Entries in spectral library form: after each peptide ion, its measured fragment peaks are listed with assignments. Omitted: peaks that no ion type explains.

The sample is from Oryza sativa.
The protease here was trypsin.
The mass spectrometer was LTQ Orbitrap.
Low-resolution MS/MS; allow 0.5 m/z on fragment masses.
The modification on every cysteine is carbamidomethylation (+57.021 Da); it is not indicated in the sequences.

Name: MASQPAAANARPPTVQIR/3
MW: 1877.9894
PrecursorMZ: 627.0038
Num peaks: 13
203.09 2 b2
290.12 1 b3
400.14 4 b4-H2O
401.26 1 b4-H2O iso1
418.04 4 b4
487.98 6 y14^3
553.88 23 y16-H2O^3
576.57 2 y10^2
611.81 4 y11^2
731.52 100 y14^2
795.65 9 y15^2
839.22 39 y16^2
874.80 8 y17^2
Conf.: 0.99

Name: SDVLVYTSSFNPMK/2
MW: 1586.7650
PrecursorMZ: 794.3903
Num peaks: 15
358.10 22 y3-NH3
375.12 24 y3
471.18 9 y4-H2O
472.18 11 y4-NH3
489.20 22 y4
636.39 18 y5
677.19 16 b6
723.26 21 y6
778.32 24 b7
810.20 18 y7
911.34 20 y8
952.29 15 b9
1074.29 100 y9
1173.38 19 y10
1441.58 27 b13
Conf.: 0.99

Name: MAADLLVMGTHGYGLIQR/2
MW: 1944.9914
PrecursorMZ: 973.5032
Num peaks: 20
484.23 6 b5-H2O
615.23 11 b6
666.47 7 y12^2
714.29 18 b7
749.55 13 y6
779.51 19 y14^2
806.57 58 y7
872.26 9 y16^2
943.46 62 y8
1044.52 31 y9
1083.45 8 y10-H2O
1101.58 100 y10
1102.62 10 y10 iso1
1197.55 16 b12
1232.54 93 y11
1233.66 10 y11 iso1
1313.69 6 y12-H2O
1331.68 65 y12
1360.55 23 b13
1444.89 10 y13
Conf.: 0.99